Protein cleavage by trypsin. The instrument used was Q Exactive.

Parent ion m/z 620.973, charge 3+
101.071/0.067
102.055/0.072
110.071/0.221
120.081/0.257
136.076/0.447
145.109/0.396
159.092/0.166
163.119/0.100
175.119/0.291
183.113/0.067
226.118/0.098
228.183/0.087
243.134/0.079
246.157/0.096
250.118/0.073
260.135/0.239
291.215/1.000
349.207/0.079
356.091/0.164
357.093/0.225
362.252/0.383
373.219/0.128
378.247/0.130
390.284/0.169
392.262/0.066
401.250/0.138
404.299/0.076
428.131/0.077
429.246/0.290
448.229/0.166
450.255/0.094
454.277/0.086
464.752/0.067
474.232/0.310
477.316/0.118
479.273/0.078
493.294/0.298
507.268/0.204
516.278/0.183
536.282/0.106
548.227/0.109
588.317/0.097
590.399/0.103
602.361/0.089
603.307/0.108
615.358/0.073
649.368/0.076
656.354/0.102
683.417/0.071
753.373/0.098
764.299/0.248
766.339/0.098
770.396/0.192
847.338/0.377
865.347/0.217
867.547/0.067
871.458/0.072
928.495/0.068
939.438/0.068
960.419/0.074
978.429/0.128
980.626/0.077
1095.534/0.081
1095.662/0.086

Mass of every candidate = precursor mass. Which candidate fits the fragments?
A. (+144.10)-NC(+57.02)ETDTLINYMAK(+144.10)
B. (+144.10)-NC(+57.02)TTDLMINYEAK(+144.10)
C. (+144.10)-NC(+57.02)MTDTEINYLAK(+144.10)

Best fit: A
Matched b and y ion counts: 9 for A, 2 for B and 3 for C.

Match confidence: high
Peak labels: 291.215 y1; 362.252 y2; 493.294 y3; 656.354 y4; 770.396 y5; 548.227 b3; 764.299 b5; 865.347 b6; 978.429 b7; 753.373 y5-NH3; 847.338 b6-H2O; 960.419 b7-H2O; 102.055 immonium E; 136.076 immonium Y; 145.109 cleaved tag